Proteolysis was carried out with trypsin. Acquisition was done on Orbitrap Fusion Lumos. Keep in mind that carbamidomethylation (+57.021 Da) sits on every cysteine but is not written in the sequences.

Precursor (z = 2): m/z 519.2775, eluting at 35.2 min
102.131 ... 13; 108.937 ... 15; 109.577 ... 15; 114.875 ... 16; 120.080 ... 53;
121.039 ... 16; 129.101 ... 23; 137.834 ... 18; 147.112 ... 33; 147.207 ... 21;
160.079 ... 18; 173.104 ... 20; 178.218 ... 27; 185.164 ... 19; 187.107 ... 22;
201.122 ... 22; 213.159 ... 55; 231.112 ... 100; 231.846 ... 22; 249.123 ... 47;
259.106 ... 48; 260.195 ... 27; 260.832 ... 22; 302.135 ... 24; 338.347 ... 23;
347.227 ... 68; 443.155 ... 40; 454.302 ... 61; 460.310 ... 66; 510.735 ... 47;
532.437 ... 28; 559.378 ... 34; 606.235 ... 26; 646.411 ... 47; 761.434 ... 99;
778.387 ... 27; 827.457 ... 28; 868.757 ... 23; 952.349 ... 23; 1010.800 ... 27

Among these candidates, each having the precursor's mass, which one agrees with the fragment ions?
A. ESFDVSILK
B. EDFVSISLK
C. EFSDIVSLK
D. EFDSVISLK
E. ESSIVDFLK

Selected: D, EFDSVISLK. Matches among the b and y ions: 4 for A, 5 for B, 5 for C, 7 for D and 2 for E.

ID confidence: near certain
Peaks accounted for: 120.080 (F immonium), 129.101 (y1-H2O), 147.112 (y1), 249.123 (a2), 259.106 (b2-H2O), 260.195 (y2), 302.135 (internal-DSV), 347.227 (y3), 460.310 (y4), 559.378 (y5), 646.411 (y6), 761.434 (y7)